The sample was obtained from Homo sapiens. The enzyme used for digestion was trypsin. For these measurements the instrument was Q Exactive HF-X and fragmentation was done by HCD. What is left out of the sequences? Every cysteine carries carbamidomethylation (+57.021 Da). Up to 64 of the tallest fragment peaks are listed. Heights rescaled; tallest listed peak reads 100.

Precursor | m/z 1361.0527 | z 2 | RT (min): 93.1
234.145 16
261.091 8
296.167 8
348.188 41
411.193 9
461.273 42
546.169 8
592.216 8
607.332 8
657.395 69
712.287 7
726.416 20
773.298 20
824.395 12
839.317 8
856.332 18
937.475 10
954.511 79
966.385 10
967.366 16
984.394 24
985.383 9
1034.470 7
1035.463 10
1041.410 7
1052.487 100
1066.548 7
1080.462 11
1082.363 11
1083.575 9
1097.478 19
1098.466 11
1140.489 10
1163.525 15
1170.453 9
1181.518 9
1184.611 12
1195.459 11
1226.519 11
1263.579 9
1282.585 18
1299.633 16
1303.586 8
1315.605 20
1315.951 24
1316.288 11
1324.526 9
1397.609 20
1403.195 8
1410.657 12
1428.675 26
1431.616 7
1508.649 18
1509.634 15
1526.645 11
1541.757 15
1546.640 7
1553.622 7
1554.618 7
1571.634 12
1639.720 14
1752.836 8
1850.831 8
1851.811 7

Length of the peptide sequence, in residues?
The peptide is 23 residues long.

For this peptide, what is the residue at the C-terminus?
Lysine, K.

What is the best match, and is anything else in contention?
IDEDGENT[Phospho]QIEDTEPMS[Phospho]PVLNSK (prob. 0.99)

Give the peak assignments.
234.145 -> y2, 348.188 -> y3, 461.273 -> y4, 657.395 -> y6, 726.416 -> y7-H3PO4, 773.298 -> b7, 824.395 -> y7, 856.332 -> b8-H3PO4, 954.511 -> y9-H3PO4, 966.385 -> y16-NH3++, 984.394 -> b9-H3PO4, 1034.470 -> y9-H2O, 1035.463 -> y9-NH3, 1052.487 -> y9, 1082.363 -> b9, 1097.478 -> b10-H3PO4, 1163.525 -> y10-H2O, 1181.518 -> y10, 1184.611 -> y11-H3PO4, 1195.459 -> b10, 1226.519 -> b11-H3PO4, 1282.585 -> y11, 1299.633 -> y12-H3PO4, 1397.609 -> y12, 1428.675 -> y13-H3PO4, 1508.649 -> y13-H2O, 1509.634 -> y13-NH3, 1526.645 -> y13, 1541.757 -> y14-H3PO4, 1571.634 -> b14-H3PO4, 1639.720 -> y14, 1850.831 -> y16-H3PO4